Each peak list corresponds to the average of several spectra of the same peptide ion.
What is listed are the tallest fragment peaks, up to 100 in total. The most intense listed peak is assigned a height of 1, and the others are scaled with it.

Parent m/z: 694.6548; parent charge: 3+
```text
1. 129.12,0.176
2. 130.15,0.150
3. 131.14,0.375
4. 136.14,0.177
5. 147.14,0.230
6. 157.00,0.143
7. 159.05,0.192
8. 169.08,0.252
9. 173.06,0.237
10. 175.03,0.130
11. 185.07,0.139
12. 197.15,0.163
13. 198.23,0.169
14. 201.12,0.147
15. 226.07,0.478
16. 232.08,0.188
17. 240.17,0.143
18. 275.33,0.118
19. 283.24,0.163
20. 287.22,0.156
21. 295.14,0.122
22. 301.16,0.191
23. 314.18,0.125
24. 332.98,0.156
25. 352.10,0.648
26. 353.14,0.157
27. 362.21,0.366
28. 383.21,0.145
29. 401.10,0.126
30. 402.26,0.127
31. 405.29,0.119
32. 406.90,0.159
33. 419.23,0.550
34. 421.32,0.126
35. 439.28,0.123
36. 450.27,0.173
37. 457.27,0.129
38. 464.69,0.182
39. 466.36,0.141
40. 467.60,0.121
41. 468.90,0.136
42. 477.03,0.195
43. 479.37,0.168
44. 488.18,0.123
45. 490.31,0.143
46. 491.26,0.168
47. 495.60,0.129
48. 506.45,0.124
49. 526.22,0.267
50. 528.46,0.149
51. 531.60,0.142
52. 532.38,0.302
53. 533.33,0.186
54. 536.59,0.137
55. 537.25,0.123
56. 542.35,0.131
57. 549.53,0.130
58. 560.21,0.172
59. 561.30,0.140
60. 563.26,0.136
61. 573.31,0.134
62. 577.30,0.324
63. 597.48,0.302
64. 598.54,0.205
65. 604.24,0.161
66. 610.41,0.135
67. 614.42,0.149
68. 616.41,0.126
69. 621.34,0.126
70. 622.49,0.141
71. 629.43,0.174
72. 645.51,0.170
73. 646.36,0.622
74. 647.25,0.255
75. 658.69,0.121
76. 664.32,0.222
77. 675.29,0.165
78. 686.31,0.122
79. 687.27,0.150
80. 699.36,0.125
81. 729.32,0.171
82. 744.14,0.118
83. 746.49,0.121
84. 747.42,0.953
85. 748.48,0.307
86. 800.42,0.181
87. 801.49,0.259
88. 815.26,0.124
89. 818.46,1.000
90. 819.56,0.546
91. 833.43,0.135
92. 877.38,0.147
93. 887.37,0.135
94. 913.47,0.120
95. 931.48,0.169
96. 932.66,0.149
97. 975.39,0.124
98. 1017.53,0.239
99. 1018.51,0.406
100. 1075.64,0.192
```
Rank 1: SAPQGS[Phospho]PGASSGSLATNIGSGAK - tentative, 60%; S[Phospho]APQGSPGASSGSLATNIGSGAK - speculative, 30%
Fragment ions under the best match:
a2 131.14
y1 147.14
b2 159.05
y3 275.33
y4 362.21
y5-NH3 402.26
y5 419.23
y6 532.38
y7 646.36
y7 13C 647.25
b8-H3PO4 664.32
b7-H2O 687.27
y8 747.42
y8 13C 748.48
y9-H2O 800.42
y9 818.46
y9 13C 819.56
b9 833.43
y10 931.48
y11 1018.51
y12 1075.64

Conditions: The sample is from Zea mays. Fragmentation was carried out by HCD. Fragment tolerance: 0.5 m/z.